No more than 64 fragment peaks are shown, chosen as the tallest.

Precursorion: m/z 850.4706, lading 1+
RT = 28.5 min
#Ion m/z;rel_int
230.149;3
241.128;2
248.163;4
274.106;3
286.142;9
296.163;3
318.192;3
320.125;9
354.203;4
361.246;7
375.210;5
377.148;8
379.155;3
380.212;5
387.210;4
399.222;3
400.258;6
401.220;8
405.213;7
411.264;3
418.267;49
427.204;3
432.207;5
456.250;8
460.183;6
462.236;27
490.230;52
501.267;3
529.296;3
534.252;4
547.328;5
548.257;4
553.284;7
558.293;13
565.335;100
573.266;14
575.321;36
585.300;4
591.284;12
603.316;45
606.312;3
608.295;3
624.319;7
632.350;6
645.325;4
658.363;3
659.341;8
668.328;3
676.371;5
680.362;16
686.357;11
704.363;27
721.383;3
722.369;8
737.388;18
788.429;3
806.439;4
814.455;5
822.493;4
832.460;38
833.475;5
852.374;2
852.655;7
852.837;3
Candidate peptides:
* IGDFGLTK	0.99
PTMs: none
Molecular formula: C39H63N9O12
Calculated mass: 849.4596 Da
Share of listed intensity explained: 70%
Bond coverage: 7 of 7
Neutral mass: 849.463 Da
Order not fixed by the main ion series: none
Identified fragments: 565.335 [y5], 490.230 [b5], 418.267 [y4], 603.316 [b6], 832.460 [p-H2O], 575.321 [a6], 462.236 [a5], 704.363 [b7], 737.388 [y7], 680.362 [y6], 686.357 [b7-H2O], 286.142 [b3], 320.125 [internal GDF], 377.148 [internal GDFG], 361.246 [y3], 400.258 [y4-H2O], 833.475 [p-H2O 13C], 547.328 [y5-H2O], 676.371 [a7], 585.300 [b6-H2O], 248.163 [y2], 230.149 [y2-H2O]

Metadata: Source organism: Homo sapiens. Sample conditions: material: pancreatic islets; clinical group: non-diabetic donor; treatment: none (untreated); extract: HLA class I-bound peptides (W6/32 immunoprecipitation). Sample preparation did not include digestion with a protease. The experiment used timsTOF SCP as its mass spectrometer.